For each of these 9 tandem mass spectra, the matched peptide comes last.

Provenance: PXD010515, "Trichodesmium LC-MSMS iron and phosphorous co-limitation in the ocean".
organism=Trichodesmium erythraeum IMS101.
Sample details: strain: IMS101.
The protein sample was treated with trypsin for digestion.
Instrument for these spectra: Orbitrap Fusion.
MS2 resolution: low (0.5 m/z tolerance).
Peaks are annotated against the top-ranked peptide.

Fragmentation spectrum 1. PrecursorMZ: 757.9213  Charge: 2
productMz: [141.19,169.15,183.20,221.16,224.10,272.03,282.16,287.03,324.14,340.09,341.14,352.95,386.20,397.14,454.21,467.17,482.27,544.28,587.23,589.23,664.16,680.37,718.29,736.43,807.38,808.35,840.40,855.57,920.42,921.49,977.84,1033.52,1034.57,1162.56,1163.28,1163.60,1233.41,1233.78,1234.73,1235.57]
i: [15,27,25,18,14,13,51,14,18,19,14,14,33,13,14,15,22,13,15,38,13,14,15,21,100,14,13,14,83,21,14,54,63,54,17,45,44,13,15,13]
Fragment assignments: 589.23 is y4, 736.43 is y5 +F, 807.38 is y6 +A, 920.42 is y7 +L, 1033.52 is y8 +L, 1162.56 is y9 +E, 1233.78 is y10 +A, 169.15 is b2 +AP, 282.16 is b3 +I, 482.27 is b5 +AE, 272.03 is y2-H2O, 386.20 is y3-NH3, 718.29 is y5-H2O, 141.19 is a2, 454.21 is a5, 680.37 is a7, 808.35 is y6 iso1, 921.49 is y7 iso1
Proposed peptide: APIAELLAFWLDR (almost certain)
Error: -0.8 ppm; Intensity explained: 57%; Backbone bonds with an ion: 8 of 12; From protein: Uncharacterized protein (Tery_0702, Q118D8); Position in protein: 221-233; Order not fixed by the main ion series: A1-P2, W10-R13

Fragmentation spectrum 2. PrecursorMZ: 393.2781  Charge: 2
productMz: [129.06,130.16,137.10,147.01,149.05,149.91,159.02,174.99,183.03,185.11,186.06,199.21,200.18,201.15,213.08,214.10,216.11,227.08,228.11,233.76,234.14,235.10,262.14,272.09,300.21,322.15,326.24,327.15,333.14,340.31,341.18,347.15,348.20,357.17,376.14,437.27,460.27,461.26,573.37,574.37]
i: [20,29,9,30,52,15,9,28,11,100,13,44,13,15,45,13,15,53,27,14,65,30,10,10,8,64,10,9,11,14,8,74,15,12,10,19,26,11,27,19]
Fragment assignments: 147.01 is y1 +K, 234.14 is y2 +S, 347.15 is y3 +L, 460.27 is y4 +I, 573.37 is y5 +L, 213.08 is b2 +LV, 326.24 is b3 +L, 129.06 is y1-H2O, 216.11 is y2-H2O, 185.11 is a2
Proposed peptide: LVLILSK (almost certain)
Error: -0.7 ppm; Intensity explained: 41%; Backbone bonds with an ion: 5 of 6; From protein: UDP-glucuronate decarboxylase (Tery_2478, Q111Y7); Position in protein: 842-848; Order not fixed by the main ion series: L1-V2

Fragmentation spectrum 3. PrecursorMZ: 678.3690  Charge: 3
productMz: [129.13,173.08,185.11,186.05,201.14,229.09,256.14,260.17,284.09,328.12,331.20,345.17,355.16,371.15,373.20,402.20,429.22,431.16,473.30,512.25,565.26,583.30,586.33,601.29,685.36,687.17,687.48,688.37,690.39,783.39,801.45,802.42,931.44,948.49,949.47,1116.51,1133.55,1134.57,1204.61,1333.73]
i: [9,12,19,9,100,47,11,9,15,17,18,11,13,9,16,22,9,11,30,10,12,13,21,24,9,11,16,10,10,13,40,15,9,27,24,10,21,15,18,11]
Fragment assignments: 260.17 is y2 +LK, 331.20 is y3 +A, 402.20 is y4 +A, 473.30 is y5 +A, 586.33 is y6 +L, 687.48 is y7 +T, 801.45 is y8 +N, 948.49 is y9 +F, 1133.55 is y11 +GQ, 1204.61 is y12 +A, 1333.73 is y13 +E, 229.09 is b2 +DI, 328.12 is b3 +V, 429.22 is b4 +T, 601.29 is b6 +TA, 783.39 is y8-H2O, 931.44 is y9-NH3, 512.25 is b5-H2O, 583.30 is b6-H2O, 201.14 is a2, 802.42 is y8 iso1, 1134.57 is y11 iso1
Proposed peptide: DIVTTAVEAGQFNTLAAALK (almost certain)
Error: +0.5 ppm; Intensity explained: 69%; Backbone bonds with an ion: 15 of 19; From protein: Beta-Ig-H3/fasciclin (Tery_3373, Q10Z49); Position in protein: 60-79; Order not fixed by the main ion series: D1-I2, T5-A6, G10-Q11, L19-K20

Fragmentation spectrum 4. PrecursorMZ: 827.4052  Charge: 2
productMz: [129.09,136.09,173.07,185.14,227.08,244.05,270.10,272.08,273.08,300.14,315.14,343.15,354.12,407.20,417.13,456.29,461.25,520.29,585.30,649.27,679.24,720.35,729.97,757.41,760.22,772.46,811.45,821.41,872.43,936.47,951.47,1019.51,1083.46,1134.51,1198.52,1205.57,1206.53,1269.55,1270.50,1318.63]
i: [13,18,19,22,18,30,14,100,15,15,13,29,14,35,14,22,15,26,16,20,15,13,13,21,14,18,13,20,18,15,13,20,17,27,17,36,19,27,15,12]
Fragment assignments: 407.20 is y3 +M(+15.99)LK, 520.29 is y4 +L, 649.27 is y5 +E, 720.35 is y6 +A, 821.41 is y7 +T, 936.47 is y8 +D, 1083.46 is y9 +F, 1198.52 is y10 +D, 1269.55 is y11 +A, 173.07 is b2 +DG, 272.08 is b3 +V, 456.29 is b5 +IA, 1134.51 is b11, 129.09 is y1-H2O, 244.05 is a3, 1270.50 is y11 iso1
Proposed peptide: DGVIADFDTAELM(+15.99)LK (almost certain)
Error: -0.5 ppm; Intensity explained: 50%; Backbone bonds with an ion: 11 of 14; From protein: Cell shape-determining protein MreB (mreB, Q116R2); Position in protein: 74-88; Order not fixed by the main ion series: D1-G2, M13-K15

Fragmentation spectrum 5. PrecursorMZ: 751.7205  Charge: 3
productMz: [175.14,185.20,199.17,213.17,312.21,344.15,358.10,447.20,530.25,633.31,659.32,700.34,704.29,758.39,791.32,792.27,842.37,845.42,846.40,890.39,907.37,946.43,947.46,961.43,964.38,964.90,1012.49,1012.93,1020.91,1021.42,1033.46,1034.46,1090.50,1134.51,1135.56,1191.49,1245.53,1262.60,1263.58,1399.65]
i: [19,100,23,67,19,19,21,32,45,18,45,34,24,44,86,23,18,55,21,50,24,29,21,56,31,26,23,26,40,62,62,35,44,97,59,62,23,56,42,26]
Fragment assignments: 175.14 is y1 +R, 530.25 is y4 +NQI, 659.32 is y5 +E, 758.39 is y6 +V, 845.42 is y7 +S, 946.43 is y8 +T, 1033.46 is y9 +S, 1134.51 is y10 +T, 1262.60 is y11 +Q, 1399.65 is y12 +H, 700.34 is y12²⁺, 842.37 is y15²⁺ +VAN, 907.37 is y16²⁺ +E, 964.38 is y17²⁺ +D, 1021.42 is y18²⁺ +L, 213.17 is b2 +VL, 1245.53 is y11-NH3, 185.20 is a2, 1012.49 is y18-NH3²⁺ or y18-H2O²⁺, 846.40 is y7 iso1, 947.46 is y8 iso1, 1034.46 is y9 iso1, 1135.56 is y10 iso1, 1263.58 is y11 iso1
Proposed peptide: VLLDEVANHQTSTSVENQIR (almost certain)
Error: -0.0 ppm; Intensity explained: 65%; Backbone bonds with an ion: 14 of 19; From protein: Beta-ketoacyl synthase (Tery_3821, Q10Y09); Position in protein: 1459-1478; Order not fixed by the main ion series: V1-L2, V6-N8, N17-I19

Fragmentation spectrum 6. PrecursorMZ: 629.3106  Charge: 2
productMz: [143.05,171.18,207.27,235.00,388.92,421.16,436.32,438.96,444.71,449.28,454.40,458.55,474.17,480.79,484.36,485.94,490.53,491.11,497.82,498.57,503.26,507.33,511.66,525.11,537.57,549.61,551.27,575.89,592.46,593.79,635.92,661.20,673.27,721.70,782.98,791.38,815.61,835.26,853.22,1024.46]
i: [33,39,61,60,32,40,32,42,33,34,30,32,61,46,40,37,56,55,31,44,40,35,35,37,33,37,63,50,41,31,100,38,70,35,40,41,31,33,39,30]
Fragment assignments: 491.11 is y5, 853.22 is y8 +SQM(+15.99), 235.00 is b2 +YA, 474.17 is b5-H2O or y5-NH3
Proposed peptide: YAAVSQM(+15.99)SSLGK (highly likely)
Error: -0.4 ppm; Intensity explained: 13%; Backbone bonds with an ion: 3 of 11; From protein: PBS lyase HEAT-like repeat (Tery_2239, Q112V6); Position in protein: 52-63; Order not fixed by the main ion series: Y1-A2, A3-V4, S5-M7, S8-K12

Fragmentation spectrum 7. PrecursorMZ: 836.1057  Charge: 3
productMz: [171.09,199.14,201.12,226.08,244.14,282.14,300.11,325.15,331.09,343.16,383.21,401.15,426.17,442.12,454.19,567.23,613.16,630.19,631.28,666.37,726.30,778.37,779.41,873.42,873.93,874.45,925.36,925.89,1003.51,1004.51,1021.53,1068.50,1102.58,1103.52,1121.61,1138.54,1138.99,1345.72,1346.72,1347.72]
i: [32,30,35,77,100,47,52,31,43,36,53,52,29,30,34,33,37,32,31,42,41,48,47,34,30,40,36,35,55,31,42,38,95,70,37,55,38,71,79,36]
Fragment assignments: 244.14 is y2 +PK, 343.16 is y3 +V, 666.37 is y6 +SVH, 779.41 is y7 +I, 1021.53 is y9 +EL, 1345.72 is y12 +PQV, 873.42 is y16²⁺, 226.08 is y2-H2O, 325.15 is y3-H2O, 300.11 is b3-H2O, 401.15 is b4-H2O, 630.19 is b12²⁺ or b6-H2O
Proposed peptide: TSETNDLPTTTPQVELISVHVPK (highly likely)
Error: -0.4 ppm; Intensity explained: 34%; Backbone bonds with an ion: 7 of 22; From protein: Methyltransferase type 11 (Tery_1479, Q115Q6); Position in protein: 133-155; Order not fixed by the main ion series: T1-L7, P8-T11, P12-V14, E15-L16, S18-H20, P22-K23

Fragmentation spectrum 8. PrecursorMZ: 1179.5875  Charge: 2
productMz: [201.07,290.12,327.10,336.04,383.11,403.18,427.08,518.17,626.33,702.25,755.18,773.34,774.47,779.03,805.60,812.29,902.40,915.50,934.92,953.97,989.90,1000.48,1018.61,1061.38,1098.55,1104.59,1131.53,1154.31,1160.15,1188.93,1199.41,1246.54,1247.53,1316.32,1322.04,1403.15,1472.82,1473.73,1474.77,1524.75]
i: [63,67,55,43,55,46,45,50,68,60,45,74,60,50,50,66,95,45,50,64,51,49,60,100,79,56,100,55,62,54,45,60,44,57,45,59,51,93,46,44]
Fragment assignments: 290.12 is y2 +DR, 403.18 is y3 +L, 902.40 is y7, 1131.53 is y9 +ND, 1246.54 is y10 +D, 1472.82 is y12 +IL, 702.25 is b7, 383.11 is b4-H2O, 773.34 is b8 or y6, 1247.53 is y10 iso1
Proposed peptide: AITDADDAIILDNDEKELLDR (highly likely)
Error: +0.3 ppm; Intensity explained: 28%; Backbone bonds with an ion: 7 of 20; From protein: Sulphate transporter (Tery_1057, Q116Z6); Position in protein: 419-439; Order not fixed by the main ion series: A1-D7, A8-I9, N13-D14, E15-L18, D20-R21

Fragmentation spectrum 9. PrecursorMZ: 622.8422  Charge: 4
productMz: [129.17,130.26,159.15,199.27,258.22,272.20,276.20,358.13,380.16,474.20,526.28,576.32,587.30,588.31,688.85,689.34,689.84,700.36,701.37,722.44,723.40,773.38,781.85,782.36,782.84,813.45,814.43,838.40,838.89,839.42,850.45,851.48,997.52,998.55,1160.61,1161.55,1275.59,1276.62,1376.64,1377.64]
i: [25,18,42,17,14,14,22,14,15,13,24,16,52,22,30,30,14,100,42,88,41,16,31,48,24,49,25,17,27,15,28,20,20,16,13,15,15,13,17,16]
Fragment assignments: 276.20 is y2 +EK, 526.28 is y4 +HL, 722.44 is y6 +PV, 850.45 is y7 +K, 997.52 is y8 +F, 1160.61 is y9 +Y, 1275.59 is y10 +D, 1376.64 is y11 +T, 688.85 is y11²⁺, 782.36 is y12²⁺ +W, 838.89 is y13²⁺ +L, 474.20 is b4, 587.30 is b5 +L, 700.36 is b6 +L, 813.45 is b7 +I, 129.17 is y1-H2O, 258.22 is y2-H2O, 773.38 is y12-NH3²⁺ or y12-H2O²⁺, 159.15 is Imm-W, 588.31 is b5 iso1, 701.37 is b6 iso1, 723.40 is y6 iso1, 814.43 is b7 iso1, 851.48 is y7 iso1, 998.55 is y8 iso1, 1276.62 is y10 iso1, 1377.64 is y11 iso1
Proposed peptide: TKEDLLILWTDYFKPVHLEK (almost certain)
Error: -0.7 ppm; Intensity explained: 78%; Backbone bonds with an ion: 13 of 19; From protein: Putative nickel-containing superoxide dismutase (NISOD) (Tery_0891, Q117N2); Position in protein: 85-104; Order not fixed by the main ion series: T1-D4, P15-V16, H17-L18, E19-K20